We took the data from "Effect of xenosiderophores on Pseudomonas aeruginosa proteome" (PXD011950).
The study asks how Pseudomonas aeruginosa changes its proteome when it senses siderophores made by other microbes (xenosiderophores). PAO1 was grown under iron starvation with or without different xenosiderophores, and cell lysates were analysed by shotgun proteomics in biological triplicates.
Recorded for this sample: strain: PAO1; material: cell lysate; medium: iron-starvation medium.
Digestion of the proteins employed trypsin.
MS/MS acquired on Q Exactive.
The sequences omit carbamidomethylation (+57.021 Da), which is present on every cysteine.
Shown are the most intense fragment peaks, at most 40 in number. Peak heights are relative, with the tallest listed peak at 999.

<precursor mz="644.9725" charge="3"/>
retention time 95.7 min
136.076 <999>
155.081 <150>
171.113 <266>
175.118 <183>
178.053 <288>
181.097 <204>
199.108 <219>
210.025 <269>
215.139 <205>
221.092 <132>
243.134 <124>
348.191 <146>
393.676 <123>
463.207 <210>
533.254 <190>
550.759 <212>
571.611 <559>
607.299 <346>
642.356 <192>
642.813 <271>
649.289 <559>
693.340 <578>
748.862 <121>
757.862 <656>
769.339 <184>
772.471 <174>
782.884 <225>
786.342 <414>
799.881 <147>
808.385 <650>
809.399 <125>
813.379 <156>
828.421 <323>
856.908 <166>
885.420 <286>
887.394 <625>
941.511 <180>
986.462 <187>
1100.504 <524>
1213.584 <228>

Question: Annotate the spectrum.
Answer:
175.12  y1 +R
463.21  y3 +QC
786.34  y5 +HW
393.68  y5++
887.39  y6 +T
986.46  y7 +V
1100.50  y8 +N
550.76  y8++
1213.58  y9 +I
607.30  y9++
693.34  y11++ +TA
757.86  y12++ +E
808.39  y13++ +T
856.91  y14++ +P
571.61  y14+++
885.42  y15++ +G
221.09  b2 +YG
642.81  b12++
799.88  b14++ +WQ
748.86  y12-H2O++
155.08  internal GP
171.11  internal PT-CO
181.10  internal PT-H2O
199.11  internal PT
136.08  imm(Y)

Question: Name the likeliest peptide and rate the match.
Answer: YGPTETAINVTHWQCR
Certainty: almost certain
Alternative assignments: none